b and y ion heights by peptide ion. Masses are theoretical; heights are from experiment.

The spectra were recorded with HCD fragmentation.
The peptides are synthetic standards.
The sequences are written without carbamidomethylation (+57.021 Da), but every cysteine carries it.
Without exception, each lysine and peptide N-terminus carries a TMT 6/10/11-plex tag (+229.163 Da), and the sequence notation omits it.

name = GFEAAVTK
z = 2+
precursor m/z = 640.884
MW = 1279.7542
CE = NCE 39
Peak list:
287.192  50 = b1
376.276  48 = y1
434.260  34 = b2
477.323  45 = y2
563.303  100 = b3
576.392  23 = y3
634.340  95 = b4
647.429  16 = y4
705.377  85 = b5
718.466  17 = y5
804.445  25 = b6
847.509  6 = y6
905.493  5 = b7
994.577  3 = y7

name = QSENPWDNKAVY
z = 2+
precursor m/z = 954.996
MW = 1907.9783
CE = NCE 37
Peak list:
358.229  53 = b1
445.261  27 = b2
574.303  61 = b3
688.346  100 = b4
709.445  18 = y4
779.407  39 = b9^2+
785.399  15 = b5
814.925  27 = b10^2+
823.488  57 = y5
864.459  11 = b11^2+
938.514  15 = y6
971.478  11 = b6
1086.505  46 = b7
1124.594  6 = y7
1200.548  19 = b8
1221.646  29 = y8
1335.689  6 = y9
1464.732  2 = y10
1551.764  6 = y11

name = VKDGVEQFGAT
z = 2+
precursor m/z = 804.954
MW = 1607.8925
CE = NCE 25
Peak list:
120.066  1 = y1
191.103  2 = y2
329.239  5 = b1
395.193  5 = y4
479.310  6 = b5^2+
523.251  3 = y5
543.832  18 = b6^2+
607.861  52 = b7^2+
652.294  1 = y6
681.395  54 = b8^2+
686.497  2 = b2
709.906  60 = b9^2+
745.424  100 = b10^2+
801.523  21 = b3
808.384  5 = y8
957.613  4 = b5
1086.656  6 = b6
1214.714  5 = b7
1280.668  2 = y10